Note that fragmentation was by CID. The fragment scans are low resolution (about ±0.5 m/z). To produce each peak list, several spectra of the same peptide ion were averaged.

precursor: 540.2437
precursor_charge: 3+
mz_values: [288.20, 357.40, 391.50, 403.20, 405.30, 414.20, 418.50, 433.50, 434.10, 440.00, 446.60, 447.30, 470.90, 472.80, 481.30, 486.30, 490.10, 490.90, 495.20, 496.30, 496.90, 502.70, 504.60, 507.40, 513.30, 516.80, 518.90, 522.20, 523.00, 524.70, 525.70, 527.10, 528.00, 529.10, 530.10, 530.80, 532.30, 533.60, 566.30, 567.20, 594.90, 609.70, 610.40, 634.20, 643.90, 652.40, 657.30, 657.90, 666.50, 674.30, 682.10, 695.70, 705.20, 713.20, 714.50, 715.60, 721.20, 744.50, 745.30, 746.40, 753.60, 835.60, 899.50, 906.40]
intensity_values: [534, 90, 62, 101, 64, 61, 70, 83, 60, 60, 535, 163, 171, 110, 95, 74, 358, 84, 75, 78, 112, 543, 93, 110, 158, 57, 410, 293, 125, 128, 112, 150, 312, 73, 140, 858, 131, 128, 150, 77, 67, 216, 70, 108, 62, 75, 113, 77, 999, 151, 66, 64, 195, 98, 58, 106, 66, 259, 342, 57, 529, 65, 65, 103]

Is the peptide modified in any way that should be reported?
Yes, it bears oxidation on M10.

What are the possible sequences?
LPGEHGEDAM[Oxidation]YDIR - 0.99

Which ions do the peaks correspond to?
y2 at 288.20; y5++ at 357.40; y3 at 403.20; y13+++ at 502.70; b10++ at 527.10; y4 at 566.30; b12-H2O++ at 657.30; b12++ at 666.50; y12++ at 705.20; y5 at 713.20; y13++ at 753.60; y7 at 899.50; b9 at 906.40